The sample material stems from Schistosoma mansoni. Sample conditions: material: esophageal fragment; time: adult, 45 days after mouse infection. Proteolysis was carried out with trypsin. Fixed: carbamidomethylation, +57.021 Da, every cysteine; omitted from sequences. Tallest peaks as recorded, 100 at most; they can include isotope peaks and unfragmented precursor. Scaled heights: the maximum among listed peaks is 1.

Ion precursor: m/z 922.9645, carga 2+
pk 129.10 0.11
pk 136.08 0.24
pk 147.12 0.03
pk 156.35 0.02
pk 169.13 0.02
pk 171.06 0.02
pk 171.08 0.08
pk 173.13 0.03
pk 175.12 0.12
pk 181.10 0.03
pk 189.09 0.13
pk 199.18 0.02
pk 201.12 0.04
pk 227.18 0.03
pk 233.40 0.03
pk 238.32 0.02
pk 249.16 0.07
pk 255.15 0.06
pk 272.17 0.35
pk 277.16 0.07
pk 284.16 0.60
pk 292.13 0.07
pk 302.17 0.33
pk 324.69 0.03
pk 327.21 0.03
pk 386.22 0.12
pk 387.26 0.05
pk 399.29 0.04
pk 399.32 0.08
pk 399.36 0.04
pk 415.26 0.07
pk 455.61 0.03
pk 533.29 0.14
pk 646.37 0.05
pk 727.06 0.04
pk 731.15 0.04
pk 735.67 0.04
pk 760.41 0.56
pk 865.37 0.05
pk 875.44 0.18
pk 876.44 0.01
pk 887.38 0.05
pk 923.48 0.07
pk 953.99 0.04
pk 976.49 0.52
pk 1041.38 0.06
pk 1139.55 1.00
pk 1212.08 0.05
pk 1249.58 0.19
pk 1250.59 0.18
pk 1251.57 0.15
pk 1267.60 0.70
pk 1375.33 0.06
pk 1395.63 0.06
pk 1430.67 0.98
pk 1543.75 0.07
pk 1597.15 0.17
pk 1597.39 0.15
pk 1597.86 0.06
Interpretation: TSLLYQYTDNIFNPR (confidence 99%)
Elemental formula: C84H125N21O26; Calculated monoisotopic mass: 1843.9105 Da; Bonds covered: 13 of 14; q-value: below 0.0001; From protein: Putative rab (A0A3Q0KN12); Location: 34-48; Species: Schistosoma mansoni; Neutral mass: 1843.914 Da; Residues whose order the peaks leave open: T1-S2
Annotation:
m/z 136.08: Y immonium
m/z 171.08: b2-H2O
m/z 173.13: int. SL-CO
m/z 175.12: y1
m/z 189.09: b2
m/z 199.18: int. LL-CO
m/z 201.12: int. SL
m/z 227.18: int. LL
m/z 249.16: int. LY-CO
m/z 255.15: y2-NH3
m/z 272.17: y2
m/z 277.16: int. LY
m/z 284.16: b3-H2O
m/z 292.13: int. YQ
m/z 302.17: b3
m/z 386.22: y3
m/z 387.26: a4
m/z 415.26: b4
m/z 533.29: y4
m/z 646.37: y5
m/z 760.41: y6
m/z 875.44: y7
m/z 876.44: y7 13C
m/z 976.49: y8
m/z 1139.55: y9
m/z 1249.58: y10-H2O
m/z 1250.59: y10-H2O 13C
m/z 1267.60: y10
m/z 1430.67: y11
m/z 1543.75: y12